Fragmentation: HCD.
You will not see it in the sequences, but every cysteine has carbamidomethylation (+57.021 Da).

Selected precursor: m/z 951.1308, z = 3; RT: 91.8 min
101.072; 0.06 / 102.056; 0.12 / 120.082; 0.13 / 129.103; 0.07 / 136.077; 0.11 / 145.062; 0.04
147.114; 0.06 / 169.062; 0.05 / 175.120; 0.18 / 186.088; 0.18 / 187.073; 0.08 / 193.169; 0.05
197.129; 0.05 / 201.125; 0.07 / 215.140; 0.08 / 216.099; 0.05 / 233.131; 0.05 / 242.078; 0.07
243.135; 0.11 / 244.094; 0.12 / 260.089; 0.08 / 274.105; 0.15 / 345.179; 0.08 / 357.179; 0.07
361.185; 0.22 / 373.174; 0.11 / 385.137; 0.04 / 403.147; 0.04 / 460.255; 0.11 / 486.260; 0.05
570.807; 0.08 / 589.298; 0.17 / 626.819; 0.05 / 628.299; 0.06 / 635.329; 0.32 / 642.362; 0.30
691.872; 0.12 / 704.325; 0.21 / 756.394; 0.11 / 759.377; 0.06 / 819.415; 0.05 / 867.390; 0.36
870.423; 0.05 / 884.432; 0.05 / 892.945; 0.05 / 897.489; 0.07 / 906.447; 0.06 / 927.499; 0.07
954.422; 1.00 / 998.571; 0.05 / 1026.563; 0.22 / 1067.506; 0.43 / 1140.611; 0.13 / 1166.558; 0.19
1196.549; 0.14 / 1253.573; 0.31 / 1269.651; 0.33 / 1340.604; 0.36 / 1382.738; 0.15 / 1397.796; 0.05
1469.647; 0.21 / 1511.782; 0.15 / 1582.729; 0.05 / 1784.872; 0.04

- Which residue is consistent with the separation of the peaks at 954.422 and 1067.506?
  Measured gap 113.084 versus residue mass 113.084: a match to leucine or isoleucine (L/I).

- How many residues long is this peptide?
  Its length is 26 residues.

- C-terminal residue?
  Arginine (R).

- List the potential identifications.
  1. DSGILRPSTVNELESGQ[Deamidated]ISYDEVGER, 99%

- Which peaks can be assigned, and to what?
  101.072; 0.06 [unassigned] / 102.056; 0.12 [imm E] / 120.082; 0.13 [unassigned] / 129.103; 0.07 [unassigned] / 136.077; 0.11 [imm Y] / 145.062; 0.04 [int(SG)]
147.114; 0.06 [unassigned] / 169.062; 0.05 [unassigned] / 175.120; 0.18 [y(1)] / 186.088; 0.18 [unassigned] / 187.073; 0.08 [int(GQ[Deamidated])] / 193.169; 0.05 [unassigned]
197.129; 0.05 [unassigned] / 201.125; 0.07 [int(TV)] / 215.140; 0.08 [int(EL-CO)] / 216.099; 0.05 [int(NE-CO)] / 233.131; 0.05 [unassigned] / 242.078; 0.07 [b(3)-H2O]
243.135; 0.11 [int(EL)] / 244.094; 0.12 [int(NE)] / 260.089; 0.08 [b(3)] / 274.105; 0.15 [int(ESG)] / 345.179; 0.08 [a(4)] / 357.179; 0.07 [int(NEL)]
361.185; 0.22 [y(3)] / 373.174; 0.11 [b(4)] / 385.137; 0.04 [unassigned] / 403.147; 0.04 [int(ESGQ[Deamidated])] / 460.255; 0.11 [y(4)] / 486.260; 0.05 [b(5)]
570.807; 0.08 [b(11)++] / 589.298; 0.17 [y(5)] / 626.819; 0.05 [b(12)-NH3++] / 628.299; 0.06 [int(PSTVNE)] / 635.329; 0.32 [b(12)++] / 642.362; 0.30 [b(6)]
691.872; 0.12 [b(13)++] / 704.325; 0.21 [y(6)] / 756.394; 0.11 [b(14)++] / 759.377; 0.06 [unassigned] / 819.415; 0.05 [b(16)-H2O++] / 867.390; 0.36 [y(7)]
870.423; 0.05 [unassigned] / 884.432; 0.05 [b(17)-NH3++] / 892.945; 0.05 [b(17)++] / 897.489; 0.07 [unassigned] / 906.447; 0.06 [unassigned] / 927.499; 0.07 [b(9)]
954.422; 1.00 [y(8)] / 998.571; 0.05 [a(10)] / 1026.563; 0.22 [b(10)] / 1067.506; 0.43 [y(9)] / 1140.611; 0.13 [b(11)] / 1166.558; 0.19 [unassigned]
1196.549; 0.14 [y(10)] / 1253.573; 0.31 [y(11)] / 1269.651; 0.33 [b(12)] / 1340.604; 0.36 [y(12)] / 1382.738; 0.15 [b(13)] / 1397.796; 0.05 [unassigned]
1469.647; 0.21 [y(13)] / 1511.782; 0.15 [b(14)] / 1582.729; 0.05 [y(14)] / 1784.872; 0.04 [b(17)]

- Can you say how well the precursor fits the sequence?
  Error +6.5 ppm vs. calculated m/z 951.1246.

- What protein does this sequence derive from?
  Desmoplakin (DSP, P15924), residues 2224 to 2249.

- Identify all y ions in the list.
  y1, y3, y4, y5, y6, y7, y8, y9, y10, y11, y12, y13 and y14.

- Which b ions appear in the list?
  b3, b4, b5, b6, b9, b10, b11, b12, b13, b14 and b17.